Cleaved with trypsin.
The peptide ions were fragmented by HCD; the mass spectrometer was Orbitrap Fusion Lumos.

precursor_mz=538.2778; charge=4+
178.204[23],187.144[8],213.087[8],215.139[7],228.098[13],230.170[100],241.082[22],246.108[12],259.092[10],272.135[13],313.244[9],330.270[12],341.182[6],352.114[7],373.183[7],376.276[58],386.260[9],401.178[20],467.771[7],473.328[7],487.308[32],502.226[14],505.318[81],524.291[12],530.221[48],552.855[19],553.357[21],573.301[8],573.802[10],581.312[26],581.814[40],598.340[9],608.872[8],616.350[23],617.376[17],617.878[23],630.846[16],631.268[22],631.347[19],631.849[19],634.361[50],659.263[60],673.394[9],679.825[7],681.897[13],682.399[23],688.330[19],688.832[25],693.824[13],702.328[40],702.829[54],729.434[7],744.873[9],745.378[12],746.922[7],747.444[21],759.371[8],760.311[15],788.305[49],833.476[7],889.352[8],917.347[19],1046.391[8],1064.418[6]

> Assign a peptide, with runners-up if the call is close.
1) RDEEEEEEK(tmt)LEEK(tmt), probability 99%

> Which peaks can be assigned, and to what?
y1 = 376.276, y2 = 505.318, y3 = 634.361, y4 = 747.444, y5++ = 552.855, y6++ = 617.376, y7++ = 681.897, b2 = 272.135, b3 = 401.178, b4 = 530.221, b5 = 659.263, b6 = 788.305, b7 = 917.347, b8 = 1046.391, b9++ = 702.328, y2-H2O = 487.308, y3-H2O = 616.350, y4-H2O = 729.434, a3 = 373.183, a4 = 502.226, a5 = 631.268, a6 = 760.311, a7 = 889.352, int EE-H2O = 241.082, int EE = 259.092, cleaved tag = 230.170, y5++ M+1 = 553.357, y6++ M+1 = 617.878, b9++ M+1 = 702.829

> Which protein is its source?
Calnexin (Canx, P35564), residues 538 to 550.